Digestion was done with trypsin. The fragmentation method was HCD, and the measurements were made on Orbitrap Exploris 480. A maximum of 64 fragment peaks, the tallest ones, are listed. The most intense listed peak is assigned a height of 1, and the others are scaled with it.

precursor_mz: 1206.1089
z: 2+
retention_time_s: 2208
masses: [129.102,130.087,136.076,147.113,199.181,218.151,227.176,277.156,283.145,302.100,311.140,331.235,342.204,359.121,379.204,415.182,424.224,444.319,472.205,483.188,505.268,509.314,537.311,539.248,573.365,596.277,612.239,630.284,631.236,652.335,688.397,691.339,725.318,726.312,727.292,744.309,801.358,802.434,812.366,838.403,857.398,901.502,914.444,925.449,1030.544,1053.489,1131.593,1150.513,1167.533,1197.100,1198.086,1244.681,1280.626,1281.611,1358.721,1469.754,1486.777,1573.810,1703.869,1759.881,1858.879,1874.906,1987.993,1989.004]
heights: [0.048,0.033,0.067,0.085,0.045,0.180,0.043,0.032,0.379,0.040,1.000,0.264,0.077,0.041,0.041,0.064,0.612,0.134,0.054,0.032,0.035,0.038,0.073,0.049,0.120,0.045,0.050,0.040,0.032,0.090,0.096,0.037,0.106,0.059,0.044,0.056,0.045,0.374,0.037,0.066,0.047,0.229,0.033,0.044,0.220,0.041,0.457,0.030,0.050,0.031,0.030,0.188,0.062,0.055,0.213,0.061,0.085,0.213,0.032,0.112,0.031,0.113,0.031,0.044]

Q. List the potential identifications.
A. FYIIDGESQNLTEVNDEIIAK
Chance of being right: 99%

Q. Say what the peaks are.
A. 311.140 (b_2); 424.224 (b_3); 1131.593 (y_10); 283.145 (a_2); 802.434 (y_7); 331.235 (y_3); 901.502 (y_8); 1030.544 (y_9); 1573.810 (y_14); 1358.721 (y_12); 1244.681 (y_11); 218.151 (y_2); 444.319 (y_4); 573.365 (y_5); 1874.906 (y_17); 1759.881 (y_16); 688.397 (y_6); 652.335 (b_5); 147.113 (y_1); 1486.777 (y_13); 342.204 (int IID); 537.311 (b_4); 136.076 (immonium Y); 838.403 (b_7); 415.182 (int IDGE); 1280.626 (b_11); 1469.754 (y_13-NH3); 472.205 (int NDEI); 1167.533 (b_10); 129.102 (y_1-H2O); 199.181 (int II-CO); 1989.004 (y_18 isotope); 227.176 (int II); 359.121 (int NDE); 1053.489 (b_9); 302.100 (int DGE); 509.314 (a_4); 505.268 (int YIID); 130.087 (y_1-NH3); 277.156 (int YI); 1987.993 (y_18); 1197.100 (prec-H2O++); 1150.513 (b_10-NH3)

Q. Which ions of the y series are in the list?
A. y1, y2, y3, y4, y5, y6, y7, y8, y9, y10, y11, y12, y13, y14, y16, y17 and y18.

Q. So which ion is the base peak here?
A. The annotation at m/z 311.140 is b_2, which stands for the first 2 residues (FY), charge 1+.